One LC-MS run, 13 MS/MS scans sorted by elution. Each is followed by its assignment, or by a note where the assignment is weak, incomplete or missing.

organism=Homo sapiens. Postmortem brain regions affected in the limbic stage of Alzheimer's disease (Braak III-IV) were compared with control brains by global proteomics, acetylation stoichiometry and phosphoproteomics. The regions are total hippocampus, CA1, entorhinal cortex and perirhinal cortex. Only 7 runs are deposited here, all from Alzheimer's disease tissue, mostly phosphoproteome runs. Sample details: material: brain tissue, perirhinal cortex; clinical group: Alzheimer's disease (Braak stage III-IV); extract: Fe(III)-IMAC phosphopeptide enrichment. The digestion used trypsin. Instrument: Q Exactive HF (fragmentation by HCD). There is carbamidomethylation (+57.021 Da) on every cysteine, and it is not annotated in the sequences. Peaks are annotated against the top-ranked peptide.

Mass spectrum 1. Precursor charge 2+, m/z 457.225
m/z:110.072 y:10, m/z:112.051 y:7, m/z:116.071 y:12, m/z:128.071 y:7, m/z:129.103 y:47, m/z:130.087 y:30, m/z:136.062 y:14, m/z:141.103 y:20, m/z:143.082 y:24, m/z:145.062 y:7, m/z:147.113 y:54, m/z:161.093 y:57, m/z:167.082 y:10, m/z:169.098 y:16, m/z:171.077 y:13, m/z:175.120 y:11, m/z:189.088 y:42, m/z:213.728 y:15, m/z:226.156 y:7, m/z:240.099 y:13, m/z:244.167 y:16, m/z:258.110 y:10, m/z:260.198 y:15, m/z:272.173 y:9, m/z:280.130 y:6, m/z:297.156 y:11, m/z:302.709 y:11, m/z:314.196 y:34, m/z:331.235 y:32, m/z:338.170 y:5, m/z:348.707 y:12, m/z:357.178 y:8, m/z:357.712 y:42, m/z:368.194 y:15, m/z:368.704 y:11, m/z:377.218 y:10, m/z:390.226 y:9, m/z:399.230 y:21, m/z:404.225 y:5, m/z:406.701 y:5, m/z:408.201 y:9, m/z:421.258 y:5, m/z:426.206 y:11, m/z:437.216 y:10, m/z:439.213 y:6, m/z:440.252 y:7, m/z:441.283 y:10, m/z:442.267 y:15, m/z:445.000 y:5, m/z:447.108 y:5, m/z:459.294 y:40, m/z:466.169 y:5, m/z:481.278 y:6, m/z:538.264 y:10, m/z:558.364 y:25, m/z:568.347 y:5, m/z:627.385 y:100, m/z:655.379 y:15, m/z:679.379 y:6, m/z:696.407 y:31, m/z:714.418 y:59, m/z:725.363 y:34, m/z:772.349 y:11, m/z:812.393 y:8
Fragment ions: 129.103 = y1-18, 130.087 = y1-17, 147.113 = y1, 161.093 = a2, 171.077 = b2-18, 189.088 = b2, 258.110 = b3-98, 260.198 = y2, 314.196 = y6-98^2, 331.235 = y3, 357.178 = b4-98, 357.712 = y7-98^2, 406.701 = y7^2, 441.283 = y4-18, 442.267 = y4-17, 459.294 = y4, 466.169 = int(S[+79.9663]VQA), 558.364 = y5, 627.385 = y6-98, 714.418 = y7-98, 725.363 = y6, 812.393 = y7
Proposed peptide: TSS[+79.9663]VQALK
How sure: very high
Explained intensity: 60% | Bond coverage: 7 of 7

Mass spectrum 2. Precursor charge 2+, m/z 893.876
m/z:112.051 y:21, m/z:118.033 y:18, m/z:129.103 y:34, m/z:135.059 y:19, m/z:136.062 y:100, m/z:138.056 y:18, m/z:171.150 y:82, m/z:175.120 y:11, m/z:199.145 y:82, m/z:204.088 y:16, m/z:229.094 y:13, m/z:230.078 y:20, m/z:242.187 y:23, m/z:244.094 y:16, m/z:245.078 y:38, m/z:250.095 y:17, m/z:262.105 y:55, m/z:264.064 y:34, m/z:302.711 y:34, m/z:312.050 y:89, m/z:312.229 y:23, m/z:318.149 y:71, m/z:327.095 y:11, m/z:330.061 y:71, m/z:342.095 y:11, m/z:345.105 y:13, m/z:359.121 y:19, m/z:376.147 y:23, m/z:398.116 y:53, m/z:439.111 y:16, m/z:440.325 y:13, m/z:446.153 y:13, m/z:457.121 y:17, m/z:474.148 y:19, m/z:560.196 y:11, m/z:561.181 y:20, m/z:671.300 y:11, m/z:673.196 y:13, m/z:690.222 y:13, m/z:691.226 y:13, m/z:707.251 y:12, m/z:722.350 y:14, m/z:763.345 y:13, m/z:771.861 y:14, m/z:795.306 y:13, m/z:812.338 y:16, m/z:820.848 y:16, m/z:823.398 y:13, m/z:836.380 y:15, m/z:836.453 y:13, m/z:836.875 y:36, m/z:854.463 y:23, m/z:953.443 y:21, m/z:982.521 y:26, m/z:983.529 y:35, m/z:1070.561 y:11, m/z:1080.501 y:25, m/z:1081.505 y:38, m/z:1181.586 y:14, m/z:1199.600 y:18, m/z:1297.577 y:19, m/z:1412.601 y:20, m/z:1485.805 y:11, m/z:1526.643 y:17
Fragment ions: 171.150 = a2, 199.145 = b2, 244.094 = y2-18, 245.078 = y2-17, 262.105 = y2, 312.229 = b3, 359.121 = y3-17, 376.147 = y3, 440.325 = b4, 446.153 = int(SEDN), 474.148 = y4-17, 690.222 = y6-17, 707.251 = y6, 722.350 = b6, 823.398 = b7, 854.463 = b8-98, 982.521 = b9-98, 1080.501 = b9
Proposed peptide: VVLKS[+79.9663]DTEQSEDNNE
How sure: high
Other contenders: VVLKSDT[+79.9663]EQSEDNNE (very low)
Same sequence; the site is what is uncertain.
Explained intensity: 31% | Bond coverage: 8 of 14

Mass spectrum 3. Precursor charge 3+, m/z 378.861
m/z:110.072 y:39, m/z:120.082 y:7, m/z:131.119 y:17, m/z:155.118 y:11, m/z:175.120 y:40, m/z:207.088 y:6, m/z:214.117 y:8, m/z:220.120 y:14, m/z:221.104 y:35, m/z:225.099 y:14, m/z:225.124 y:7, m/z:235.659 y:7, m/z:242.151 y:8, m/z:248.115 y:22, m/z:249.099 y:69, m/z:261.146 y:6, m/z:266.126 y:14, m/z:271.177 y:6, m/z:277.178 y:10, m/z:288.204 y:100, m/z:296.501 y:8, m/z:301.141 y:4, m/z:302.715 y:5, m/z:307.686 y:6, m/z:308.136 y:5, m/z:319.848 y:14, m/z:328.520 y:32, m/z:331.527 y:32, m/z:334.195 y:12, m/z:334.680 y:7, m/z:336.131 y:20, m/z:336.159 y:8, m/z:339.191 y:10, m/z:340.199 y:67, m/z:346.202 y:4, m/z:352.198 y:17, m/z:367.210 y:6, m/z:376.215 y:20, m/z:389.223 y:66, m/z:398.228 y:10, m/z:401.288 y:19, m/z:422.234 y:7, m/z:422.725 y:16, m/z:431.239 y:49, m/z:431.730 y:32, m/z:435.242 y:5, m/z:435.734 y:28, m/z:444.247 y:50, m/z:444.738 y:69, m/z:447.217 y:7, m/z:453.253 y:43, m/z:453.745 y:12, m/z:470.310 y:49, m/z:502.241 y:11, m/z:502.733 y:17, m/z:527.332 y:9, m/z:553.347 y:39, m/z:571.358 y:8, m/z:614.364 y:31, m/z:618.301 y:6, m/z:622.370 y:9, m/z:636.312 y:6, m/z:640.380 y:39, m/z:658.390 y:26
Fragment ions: 110.072 = H immonium, 175.120 = y1, 225.124 = b2-17, 235.659 = y4-98^2, 242.151 = b2, 271.177 = y2-17, 288.204 = y2, 346.202 = precursor-98^3, 398.228 = y7-98^2, 401.288 = y3, 447.217 = y7^2, 470.310 = y4-98, 502.241 = y8-18^2, 502.733 = y8-17^2, 571.358 = y5-98, 636.312 = b6-98, 658.390 = y6-98
Proposed peptide: LQHSTS[+79.9663]ILR
How sure: high
Explained intensity: 26% | Bond coverage: 4 of 8

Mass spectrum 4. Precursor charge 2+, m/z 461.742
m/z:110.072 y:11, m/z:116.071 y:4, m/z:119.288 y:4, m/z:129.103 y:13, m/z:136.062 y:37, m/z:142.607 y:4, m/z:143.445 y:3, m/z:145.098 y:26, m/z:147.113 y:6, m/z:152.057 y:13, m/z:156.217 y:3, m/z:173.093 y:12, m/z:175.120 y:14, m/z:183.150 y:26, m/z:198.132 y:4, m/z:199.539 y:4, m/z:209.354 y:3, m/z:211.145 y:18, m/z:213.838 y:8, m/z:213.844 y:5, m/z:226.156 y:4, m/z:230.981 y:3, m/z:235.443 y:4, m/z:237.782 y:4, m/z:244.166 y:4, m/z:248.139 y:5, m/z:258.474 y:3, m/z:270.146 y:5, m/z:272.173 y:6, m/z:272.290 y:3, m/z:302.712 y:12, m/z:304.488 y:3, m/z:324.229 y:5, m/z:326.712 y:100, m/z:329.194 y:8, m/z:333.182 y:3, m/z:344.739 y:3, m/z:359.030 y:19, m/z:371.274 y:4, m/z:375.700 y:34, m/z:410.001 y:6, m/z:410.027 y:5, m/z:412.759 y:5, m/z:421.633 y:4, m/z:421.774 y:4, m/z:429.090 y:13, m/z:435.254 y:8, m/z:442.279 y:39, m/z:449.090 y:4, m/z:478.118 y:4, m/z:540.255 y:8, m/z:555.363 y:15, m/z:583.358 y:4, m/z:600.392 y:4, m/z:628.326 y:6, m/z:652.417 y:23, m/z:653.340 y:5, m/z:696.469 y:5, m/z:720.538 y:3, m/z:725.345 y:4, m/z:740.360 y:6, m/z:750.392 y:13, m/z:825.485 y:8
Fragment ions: 145.098 = a2, 173.093 = b2, 175.120 = y1, 183.150 = int(PL-28), 211.145 = int(PL), 270.146 = b3, 324.229 = int(PLI), 326.712 = y6-98^2, 329.194 = y3-98, 375.700 = y6^2, 412.759 = precursor-98^2, 442.279 = y4-98, 540.255 = y4, 555.363 = y5-98, 652.417 = y6-98, 653.340 = y5, 750.392 = y6
Proposed peptide: TAPLIAT[+79.9663]R
How sure: very high
Explained intensity: 55% | Bond coverage: 4 of 7

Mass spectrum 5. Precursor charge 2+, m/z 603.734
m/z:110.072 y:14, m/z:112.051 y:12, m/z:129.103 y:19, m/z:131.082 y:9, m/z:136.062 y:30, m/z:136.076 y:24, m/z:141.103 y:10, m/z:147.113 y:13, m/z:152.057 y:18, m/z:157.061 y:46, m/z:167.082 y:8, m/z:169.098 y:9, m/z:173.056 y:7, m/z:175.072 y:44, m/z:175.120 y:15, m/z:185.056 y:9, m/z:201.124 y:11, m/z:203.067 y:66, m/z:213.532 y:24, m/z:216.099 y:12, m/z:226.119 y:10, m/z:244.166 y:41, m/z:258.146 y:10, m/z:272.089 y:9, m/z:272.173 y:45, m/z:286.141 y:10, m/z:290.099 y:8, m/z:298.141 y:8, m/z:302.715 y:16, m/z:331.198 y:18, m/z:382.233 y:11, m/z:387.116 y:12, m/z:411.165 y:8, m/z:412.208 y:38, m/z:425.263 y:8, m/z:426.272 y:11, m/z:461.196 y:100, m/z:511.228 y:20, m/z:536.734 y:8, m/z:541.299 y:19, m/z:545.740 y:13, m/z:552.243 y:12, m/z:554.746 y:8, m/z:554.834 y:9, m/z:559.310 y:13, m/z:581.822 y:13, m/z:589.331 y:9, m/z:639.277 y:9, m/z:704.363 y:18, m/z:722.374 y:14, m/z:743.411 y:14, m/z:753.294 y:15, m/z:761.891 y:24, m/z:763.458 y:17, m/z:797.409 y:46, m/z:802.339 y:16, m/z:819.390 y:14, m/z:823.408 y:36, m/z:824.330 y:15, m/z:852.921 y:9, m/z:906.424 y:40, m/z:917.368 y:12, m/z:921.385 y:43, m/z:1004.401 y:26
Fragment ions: 129.103 = y1-18, 136.076 = Y immonium, 147.113 = y1, 175.072 = a2, 185.056 = b2-18, 203.067 = b2, 244.166 = y2, 272.089 = b3-18, 290.099 = b3, 387.116 = b4-18, 411.165 = y3, 426.272 = y4-98, 511.228 = y9-98^2, 541.299 = y5-98, 554.746 = precursor-98^2, 639.277 = y5, 704.363 = y6-98, 802.339 = y6, 819.390 = y7-98, 906.424 = y8-98, 917.368 = y7, 1004.401 = y8
Proposed peptide: SDSDYDLS[+79.9663]PK
How sure: very high
Explained intensity: 36% | Bond coverage: 7 of 9

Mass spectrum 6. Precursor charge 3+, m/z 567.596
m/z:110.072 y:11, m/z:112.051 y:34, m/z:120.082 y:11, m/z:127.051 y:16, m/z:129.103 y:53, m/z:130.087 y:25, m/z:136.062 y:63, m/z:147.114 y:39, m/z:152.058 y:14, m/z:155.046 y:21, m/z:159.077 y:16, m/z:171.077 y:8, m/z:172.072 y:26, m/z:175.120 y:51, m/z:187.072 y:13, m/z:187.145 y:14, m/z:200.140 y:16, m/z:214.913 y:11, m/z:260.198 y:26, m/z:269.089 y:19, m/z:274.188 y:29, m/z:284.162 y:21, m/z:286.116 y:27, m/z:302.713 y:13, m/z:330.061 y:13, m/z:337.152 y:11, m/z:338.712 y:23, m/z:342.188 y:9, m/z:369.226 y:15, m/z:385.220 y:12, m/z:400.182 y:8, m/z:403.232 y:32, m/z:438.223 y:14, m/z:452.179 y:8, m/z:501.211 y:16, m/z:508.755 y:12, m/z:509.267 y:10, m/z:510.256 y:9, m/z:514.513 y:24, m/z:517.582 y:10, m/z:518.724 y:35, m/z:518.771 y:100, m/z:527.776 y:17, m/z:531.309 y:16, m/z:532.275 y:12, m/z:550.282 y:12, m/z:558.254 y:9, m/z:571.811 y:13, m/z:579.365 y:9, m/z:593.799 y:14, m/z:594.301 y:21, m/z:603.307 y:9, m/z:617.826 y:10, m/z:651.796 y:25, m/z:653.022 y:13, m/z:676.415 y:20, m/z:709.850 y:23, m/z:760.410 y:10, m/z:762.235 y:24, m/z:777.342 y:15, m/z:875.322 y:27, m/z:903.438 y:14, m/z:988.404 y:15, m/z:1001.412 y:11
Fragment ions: 155.046 = b2-17, 172.072 = b2, 175.120 = y1, 269.089 = b3-17, 286.116 = b3, 400.182 = y6^2, 501.211 = y8^2, 531.309 = y4, 651.796 = y11^2, 903.438 = y8-98, 1001.412 = y8
Proposed peptide: GNNLSTISDTS[+79.9663]PMKR
How sure: moderate
Other contenders: GNNLSTISDT[+79.9663]SPMKR (very low)
Same sequence; the site is what is uncertain.

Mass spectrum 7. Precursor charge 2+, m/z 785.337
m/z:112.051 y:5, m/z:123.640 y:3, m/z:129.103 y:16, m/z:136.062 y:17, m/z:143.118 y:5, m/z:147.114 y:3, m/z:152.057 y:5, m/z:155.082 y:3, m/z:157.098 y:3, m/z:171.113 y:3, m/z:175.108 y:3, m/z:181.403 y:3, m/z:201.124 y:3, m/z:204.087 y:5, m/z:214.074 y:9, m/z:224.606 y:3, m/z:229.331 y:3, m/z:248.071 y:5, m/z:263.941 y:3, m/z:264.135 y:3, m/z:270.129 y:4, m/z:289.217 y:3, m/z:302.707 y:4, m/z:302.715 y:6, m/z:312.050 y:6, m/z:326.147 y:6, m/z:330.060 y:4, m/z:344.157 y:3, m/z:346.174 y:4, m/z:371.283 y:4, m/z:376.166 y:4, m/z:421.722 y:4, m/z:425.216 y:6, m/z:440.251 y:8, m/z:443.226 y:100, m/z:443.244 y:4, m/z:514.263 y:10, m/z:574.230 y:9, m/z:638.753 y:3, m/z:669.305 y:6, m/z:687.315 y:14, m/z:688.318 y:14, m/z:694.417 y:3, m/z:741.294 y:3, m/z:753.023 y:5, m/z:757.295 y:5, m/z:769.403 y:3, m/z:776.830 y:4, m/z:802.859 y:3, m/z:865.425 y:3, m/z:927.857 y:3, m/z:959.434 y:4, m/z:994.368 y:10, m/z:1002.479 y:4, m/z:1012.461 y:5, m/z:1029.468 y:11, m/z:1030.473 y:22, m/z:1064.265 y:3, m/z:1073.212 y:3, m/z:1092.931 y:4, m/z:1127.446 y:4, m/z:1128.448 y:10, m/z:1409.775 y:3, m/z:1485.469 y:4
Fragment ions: 155.082 = int(PG), 157.098 = y2-18, 175.108 = y2, 248.071 = b2, 326.147 = int(PGGGG), 346.174 = y5, 376.166 = b3, 443.226 = y6, 514.263 = y7, 574.230 = b5-98, 687.315 = b6-98, 776.830 = precursor-17^2, 1029.468 = b10-98, 1127.446 = b10
Proposed peptide: SCKS[+79.9663]ELPSSAPGGGGV
How sure: low
Other contenders: SCKSELPS[+79.9663]SAPGGGGV (very low); SCKSELPSS[+79.9663]APGGGGV (very low)
Same sequence; the site is what is uncertain.

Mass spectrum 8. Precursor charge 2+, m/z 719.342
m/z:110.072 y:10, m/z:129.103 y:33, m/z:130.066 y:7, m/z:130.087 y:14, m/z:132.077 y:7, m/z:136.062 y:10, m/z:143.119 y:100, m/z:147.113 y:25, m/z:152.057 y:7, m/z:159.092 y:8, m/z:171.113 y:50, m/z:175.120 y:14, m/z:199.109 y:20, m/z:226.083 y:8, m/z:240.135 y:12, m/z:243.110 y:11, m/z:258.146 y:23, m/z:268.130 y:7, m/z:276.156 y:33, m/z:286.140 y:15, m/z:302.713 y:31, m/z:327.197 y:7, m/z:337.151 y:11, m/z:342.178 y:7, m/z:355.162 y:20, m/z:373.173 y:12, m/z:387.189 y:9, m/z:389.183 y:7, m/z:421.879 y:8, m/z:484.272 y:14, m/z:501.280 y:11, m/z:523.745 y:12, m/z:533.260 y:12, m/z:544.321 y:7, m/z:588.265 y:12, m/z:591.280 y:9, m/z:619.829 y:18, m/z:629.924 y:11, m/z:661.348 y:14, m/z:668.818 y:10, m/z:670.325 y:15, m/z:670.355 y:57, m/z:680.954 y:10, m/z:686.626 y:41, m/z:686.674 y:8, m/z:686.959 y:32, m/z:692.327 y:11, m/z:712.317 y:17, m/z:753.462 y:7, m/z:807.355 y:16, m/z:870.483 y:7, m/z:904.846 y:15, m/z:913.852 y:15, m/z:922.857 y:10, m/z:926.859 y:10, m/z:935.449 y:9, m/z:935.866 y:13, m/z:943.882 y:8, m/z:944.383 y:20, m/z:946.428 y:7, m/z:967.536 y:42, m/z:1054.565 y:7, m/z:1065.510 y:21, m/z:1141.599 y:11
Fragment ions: 171.113 = a2, 175.120 = y1, 199.109 = b2, 258.146 = a3, 268.130 = b3-18, 286.140 = b3, 355.162 = b4-18, 373.173 = b4, 484.272 = y9-98^2, 533.260 = y9^2, 544.321 = y4, 619.829 = y12-98^2, 668.818 = y12^2, 670.355 = precursor-98^2, 870.483 = y8-98, 967.536 = y9-98, 1054.565 = y10-98, 1065.510 = y9, 1141.599 = y11-98
Proposed peptide: TPSSPSLGS[+79.9663]LQQR
How sure: high
Explained intensity: 35% | Bond coverage: 6 of 12

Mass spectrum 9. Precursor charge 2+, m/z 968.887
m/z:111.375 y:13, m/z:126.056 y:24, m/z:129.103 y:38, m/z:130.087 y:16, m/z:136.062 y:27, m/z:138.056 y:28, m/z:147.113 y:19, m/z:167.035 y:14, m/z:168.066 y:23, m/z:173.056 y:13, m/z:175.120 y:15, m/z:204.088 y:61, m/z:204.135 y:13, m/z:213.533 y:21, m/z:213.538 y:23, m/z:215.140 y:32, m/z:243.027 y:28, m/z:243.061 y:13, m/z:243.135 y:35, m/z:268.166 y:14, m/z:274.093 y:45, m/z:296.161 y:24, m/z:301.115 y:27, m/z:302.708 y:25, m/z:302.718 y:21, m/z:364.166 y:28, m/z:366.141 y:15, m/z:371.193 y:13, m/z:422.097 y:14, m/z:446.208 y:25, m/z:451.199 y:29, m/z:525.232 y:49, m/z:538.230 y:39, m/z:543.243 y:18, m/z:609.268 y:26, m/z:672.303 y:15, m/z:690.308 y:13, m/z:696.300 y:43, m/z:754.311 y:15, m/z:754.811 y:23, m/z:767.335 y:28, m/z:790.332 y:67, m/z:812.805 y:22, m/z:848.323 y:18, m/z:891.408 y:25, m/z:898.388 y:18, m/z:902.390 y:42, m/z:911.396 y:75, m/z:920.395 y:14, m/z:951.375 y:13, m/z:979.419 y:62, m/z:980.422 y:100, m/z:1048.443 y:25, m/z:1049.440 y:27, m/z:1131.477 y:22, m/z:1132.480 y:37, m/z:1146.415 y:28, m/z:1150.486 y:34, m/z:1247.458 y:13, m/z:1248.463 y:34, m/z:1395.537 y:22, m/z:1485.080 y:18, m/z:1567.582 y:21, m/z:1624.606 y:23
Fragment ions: 129.103 = y1-18, 130.087 = y1-17, 147.113 = y1, 204.135 = y2, 215.140 = a2, 243.135 = b2, 296.161 = b3-18, 301.115 = int(AGGD), 364.166 = y3, 371.193 = b4, 451.199 = y4, 525.232 = b6-18, 538.230 = y5, 543.243 = b6, 609.268 = y6, 672.303 = b7-18, 690.308 = b7, 696.300 = y7, 767.335 = y8, 979.419 = y10, 1048.443 = y11-98, 1049.440 = y11-98 M+1, 1146.415 = y11, 1247.458 = y12
Proposed peptide: ELAGGDFTS[+79.9663]PDASASSCGK
How sure: very high
Explained intensity: 37% | Bond coverage: 14 of 18

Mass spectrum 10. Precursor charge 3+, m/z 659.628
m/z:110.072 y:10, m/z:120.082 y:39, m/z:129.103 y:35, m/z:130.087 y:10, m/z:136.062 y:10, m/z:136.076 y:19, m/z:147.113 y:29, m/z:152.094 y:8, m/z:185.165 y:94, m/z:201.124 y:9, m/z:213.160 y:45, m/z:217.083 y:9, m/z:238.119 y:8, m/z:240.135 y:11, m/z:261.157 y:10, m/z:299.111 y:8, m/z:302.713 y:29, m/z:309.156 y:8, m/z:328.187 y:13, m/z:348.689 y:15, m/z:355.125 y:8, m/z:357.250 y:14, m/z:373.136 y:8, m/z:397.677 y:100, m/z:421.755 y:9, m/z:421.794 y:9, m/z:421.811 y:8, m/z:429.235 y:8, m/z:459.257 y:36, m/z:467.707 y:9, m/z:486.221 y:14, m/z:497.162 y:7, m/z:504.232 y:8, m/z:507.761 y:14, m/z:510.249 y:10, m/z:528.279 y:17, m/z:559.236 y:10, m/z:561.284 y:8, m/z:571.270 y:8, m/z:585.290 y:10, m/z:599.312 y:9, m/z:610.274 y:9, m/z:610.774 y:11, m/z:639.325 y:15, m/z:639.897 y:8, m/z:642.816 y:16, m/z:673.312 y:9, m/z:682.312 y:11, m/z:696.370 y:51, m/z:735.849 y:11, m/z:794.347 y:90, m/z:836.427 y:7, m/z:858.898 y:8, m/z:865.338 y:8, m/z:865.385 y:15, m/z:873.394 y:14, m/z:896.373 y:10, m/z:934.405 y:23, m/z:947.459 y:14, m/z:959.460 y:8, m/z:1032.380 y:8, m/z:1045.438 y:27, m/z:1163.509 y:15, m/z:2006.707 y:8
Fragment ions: 129.103 = y1-18, 130.087 = y1-17, 147.113 = y1, 185.165 = a2, 201.124 = int(SL), 213.160 = b2, 217.083 = int(DT), 240.135 = int(APA), 261.157 = y2, 328.187 = b3, 348.689 = y7-98^2, 397.677 = y7^2, 429.235 = b4, 459.257 = y4, 467.707 = y9-98^2, 528.279 = y5-98, 585.290 = b6-18, 599.312 = y6-98, 682.312 = y13-98^2, 696.370 = y7-98, 794.347 = y7, 865.385 = y8, 934.405 = y9-98, 1032.380 = y9, 1163.509 = y11-98
Proposed peptide: VLDTSSLTQS[+79.9663]APAS[+79.9663]PTNK
How sure: very high
Explained intensity: 60% | Bond coverage: 9 of 17

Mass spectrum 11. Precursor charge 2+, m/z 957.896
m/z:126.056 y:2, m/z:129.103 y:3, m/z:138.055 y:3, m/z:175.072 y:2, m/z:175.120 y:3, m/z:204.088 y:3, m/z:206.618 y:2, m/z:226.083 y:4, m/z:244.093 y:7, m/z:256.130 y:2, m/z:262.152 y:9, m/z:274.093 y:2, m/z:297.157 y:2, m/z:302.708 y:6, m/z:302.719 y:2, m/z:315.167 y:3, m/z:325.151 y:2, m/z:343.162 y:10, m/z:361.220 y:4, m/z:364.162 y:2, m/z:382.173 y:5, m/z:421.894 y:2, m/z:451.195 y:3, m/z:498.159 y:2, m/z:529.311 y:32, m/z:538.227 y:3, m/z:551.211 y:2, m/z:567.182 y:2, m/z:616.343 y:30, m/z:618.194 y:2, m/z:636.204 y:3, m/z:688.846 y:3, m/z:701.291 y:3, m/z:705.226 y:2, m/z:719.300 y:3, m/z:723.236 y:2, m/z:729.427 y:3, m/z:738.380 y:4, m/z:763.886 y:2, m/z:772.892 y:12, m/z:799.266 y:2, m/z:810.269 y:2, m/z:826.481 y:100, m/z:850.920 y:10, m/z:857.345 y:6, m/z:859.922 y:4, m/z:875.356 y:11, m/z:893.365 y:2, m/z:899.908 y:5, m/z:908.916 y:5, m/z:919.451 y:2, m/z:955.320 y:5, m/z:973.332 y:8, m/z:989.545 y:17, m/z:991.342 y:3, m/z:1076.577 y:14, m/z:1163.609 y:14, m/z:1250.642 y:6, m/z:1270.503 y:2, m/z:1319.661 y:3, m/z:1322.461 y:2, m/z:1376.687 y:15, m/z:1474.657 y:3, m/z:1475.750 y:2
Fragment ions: 175.072 = b2, 175.120 = y1, 244.093 = b3-98, 256.130 = int(SPA), 262.152 = y2, 343.162 = b4-98, 361.220 = y3, 498.159 = b5, 529.311 = y5, 567.182 = b6-98, 616.343 = y6, 688.846 = y14-98^2, 729.427 = y7, 738.380 = y15-98^2, 826.481 = y8, 908.916 = precursor-98^2, 989.545 = y9, 991.342 = b10-98, 1076.577 = y10, 1163.609 = y11, 1250.642 = y12, 1319.661 = y13-98, 1376.687 = y14-98, 1474.657 = y14, 1475.750 = y15-98
Proposed peptide: SSS[+79.9663]VGS[+79.9663]SSSYPISPAVSR
How sure: moderate
Other contenders: SS[+79.9663]SVGS[+79.9663]SSSYPISPAVSR (very low); S[+79.9663]SSVGS[+79.9663]SSSYPISPAVSR (very low)
Same sequence; the site is what is uncertain.

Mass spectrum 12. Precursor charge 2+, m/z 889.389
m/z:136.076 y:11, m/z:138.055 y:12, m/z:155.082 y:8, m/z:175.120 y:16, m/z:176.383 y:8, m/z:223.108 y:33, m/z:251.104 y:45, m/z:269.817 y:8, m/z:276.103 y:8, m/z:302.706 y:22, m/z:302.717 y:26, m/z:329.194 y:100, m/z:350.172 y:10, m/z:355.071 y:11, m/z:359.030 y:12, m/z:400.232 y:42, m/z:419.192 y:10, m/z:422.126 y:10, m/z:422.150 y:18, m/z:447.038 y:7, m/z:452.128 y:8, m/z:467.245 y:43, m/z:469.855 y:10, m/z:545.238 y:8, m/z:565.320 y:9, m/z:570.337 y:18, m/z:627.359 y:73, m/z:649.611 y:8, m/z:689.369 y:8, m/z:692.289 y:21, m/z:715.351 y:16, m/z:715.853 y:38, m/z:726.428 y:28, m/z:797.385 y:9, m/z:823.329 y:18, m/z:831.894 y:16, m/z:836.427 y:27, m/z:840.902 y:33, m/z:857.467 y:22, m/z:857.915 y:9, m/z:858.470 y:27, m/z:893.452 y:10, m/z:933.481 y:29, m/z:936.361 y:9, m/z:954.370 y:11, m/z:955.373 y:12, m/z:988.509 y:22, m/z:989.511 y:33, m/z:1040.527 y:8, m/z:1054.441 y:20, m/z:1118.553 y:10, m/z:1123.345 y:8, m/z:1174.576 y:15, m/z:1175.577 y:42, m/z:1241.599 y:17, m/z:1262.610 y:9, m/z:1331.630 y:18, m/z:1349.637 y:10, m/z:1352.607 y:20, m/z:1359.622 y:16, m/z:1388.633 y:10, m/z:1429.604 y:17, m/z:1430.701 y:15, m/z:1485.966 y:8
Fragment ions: 136.076 = Y immonium, 155.082 = int(PG), 175.120 = y1, 223.108 = a2, 251.104 = b2, 329.194 = y3, 350.172 = b3, 400.232 = y4, 419.192 = b4-98, 570.337 = y6, 627.359 = y7, 692.289 = b7-98, 715.351 = y15-98^2, 726.428 = y8, 823.329 = b8-98, 857.467 = y9, 954.370 = b9-98, 955.373 = b9-98 M+1, 988.509 = y10, 1174.576 = y12
Proposed peptide: SYVS[+79.9663]SGEMMVGGLAPGR
How sure: moderate
Other contenders: SYVSS[+79.9663]GEMMVGGLAPGR (very low)
Same sequence; the site is what is uncertain.

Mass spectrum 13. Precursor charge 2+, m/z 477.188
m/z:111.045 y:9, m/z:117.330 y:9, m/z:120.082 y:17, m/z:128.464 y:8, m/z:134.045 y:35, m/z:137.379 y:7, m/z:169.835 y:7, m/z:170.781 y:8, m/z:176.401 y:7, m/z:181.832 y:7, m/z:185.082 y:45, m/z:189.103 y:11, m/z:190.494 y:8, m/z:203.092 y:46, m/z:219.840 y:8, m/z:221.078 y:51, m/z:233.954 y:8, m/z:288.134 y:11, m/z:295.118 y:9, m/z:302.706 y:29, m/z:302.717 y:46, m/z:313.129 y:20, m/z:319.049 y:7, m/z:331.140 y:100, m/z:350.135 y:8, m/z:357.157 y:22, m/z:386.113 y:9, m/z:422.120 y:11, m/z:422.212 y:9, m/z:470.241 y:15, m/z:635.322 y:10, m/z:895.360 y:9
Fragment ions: 120.082 = F immonium, 134.045 = y1, 221.078 = y2, 288.134 = b3-98, 350.135 = y3-18, 386.113 = b3, 635.322 = b6-98
Proposed peptide: S[+79.9663]FASLFSD
How sure: moderate
Other contenders: SFAS[+79.9663]LFSD (very low)
Same sequence; the site is what is uncertain.